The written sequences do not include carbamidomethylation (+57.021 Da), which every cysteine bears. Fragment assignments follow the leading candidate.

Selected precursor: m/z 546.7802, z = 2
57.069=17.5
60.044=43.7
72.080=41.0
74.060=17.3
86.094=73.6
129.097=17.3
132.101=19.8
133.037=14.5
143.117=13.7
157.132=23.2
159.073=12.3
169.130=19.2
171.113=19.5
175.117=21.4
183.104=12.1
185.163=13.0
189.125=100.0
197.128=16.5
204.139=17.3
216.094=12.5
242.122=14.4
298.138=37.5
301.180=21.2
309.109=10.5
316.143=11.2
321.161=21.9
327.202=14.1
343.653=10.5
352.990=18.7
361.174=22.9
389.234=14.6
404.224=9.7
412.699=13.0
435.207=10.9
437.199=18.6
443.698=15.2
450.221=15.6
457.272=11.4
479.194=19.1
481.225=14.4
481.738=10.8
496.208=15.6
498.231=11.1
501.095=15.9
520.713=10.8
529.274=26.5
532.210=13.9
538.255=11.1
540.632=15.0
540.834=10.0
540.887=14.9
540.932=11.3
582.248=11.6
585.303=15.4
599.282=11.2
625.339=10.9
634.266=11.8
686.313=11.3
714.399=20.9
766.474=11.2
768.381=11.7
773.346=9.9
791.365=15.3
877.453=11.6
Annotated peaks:
| m/z | ion |
|---|---|
| 132.10 | y1 +L |
| 189.13 | y2 +G |
| 389.23 | y4 +SL |
| 877.45 | y9 |
| 216.09 | b2 +SQ |
| 791.37 | b8 |
| 686.31 | b7-18 |
| 773.35 | b8-18 |
| 60.04 | a1 |
| 538.26 | precursor-17^2 |
| 74.06 | imm T |
| 86.09 | imm L/I |
Proposed peptides: {"SQQSTTASLGL": "99%"}
Modifications: none; Precursor mass error: -0.0 ppm; Bond coverage: 5 of 10; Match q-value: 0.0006; Measured neutral mass: 1091.546 Da; Residues whose order the peaks leave open: S1-Q2, Q3-A7

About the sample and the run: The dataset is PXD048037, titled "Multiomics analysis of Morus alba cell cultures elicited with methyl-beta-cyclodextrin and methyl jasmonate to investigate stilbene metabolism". The material is from Morus alba. Sample conditions: material: suspension culture cells; extract: total protein, phenol extraction, tryptic digest; time: 48 h. The protease here was trypsin. Recorded with CID fragmentation (instrument: 6550 iFunnel Q-TOF LC/MS).